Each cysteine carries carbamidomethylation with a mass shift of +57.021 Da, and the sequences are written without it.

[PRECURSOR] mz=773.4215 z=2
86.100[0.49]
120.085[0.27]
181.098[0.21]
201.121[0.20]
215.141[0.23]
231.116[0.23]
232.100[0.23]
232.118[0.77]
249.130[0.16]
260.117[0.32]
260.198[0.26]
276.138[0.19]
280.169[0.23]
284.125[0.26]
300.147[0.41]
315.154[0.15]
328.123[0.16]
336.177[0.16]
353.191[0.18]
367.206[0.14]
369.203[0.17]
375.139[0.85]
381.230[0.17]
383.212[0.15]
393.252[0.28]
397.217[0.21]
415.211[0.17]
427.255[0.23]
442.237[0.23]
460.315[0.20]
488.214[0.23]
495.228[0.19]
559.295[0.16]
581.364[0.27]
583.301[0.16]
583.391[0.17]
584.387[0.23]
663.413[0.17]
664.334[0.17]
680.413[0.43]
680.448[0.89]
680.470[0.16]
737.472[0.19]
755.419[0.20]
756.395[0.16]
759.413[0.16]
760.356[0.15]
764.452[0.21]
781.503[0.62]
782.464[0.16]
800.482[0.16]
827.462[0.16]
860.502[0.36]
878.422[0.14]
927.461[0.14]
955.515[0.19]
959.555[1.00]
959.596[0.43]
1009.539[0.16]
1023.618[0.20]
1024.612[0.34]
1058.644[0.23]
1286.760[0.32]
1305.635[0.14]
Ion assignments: y2 +IK at 260.198, y4 +TV at 460.315, y8 at 860.502, y10 +VV at 1058.644, y12 +DL at 1286.760, b3 +CVD at 375.139, b4 +L at 488.214
Peptide call: CVDLVVSELATVIK (prob. 90%)
PTMs: only the fixed ones | Theoretical neutral mass: 1544.8484 Da | Cleavages seen: 6 of 13 | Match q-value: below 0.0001 | Order not shown by the fragments: C1-V2, S7-A10, T11-V12, I13-K14

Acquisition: The origin of the sample is Homo sapiens. Peptides were generated by digestion with trypsin. Instrument of acquisition: TripleTOF 5600.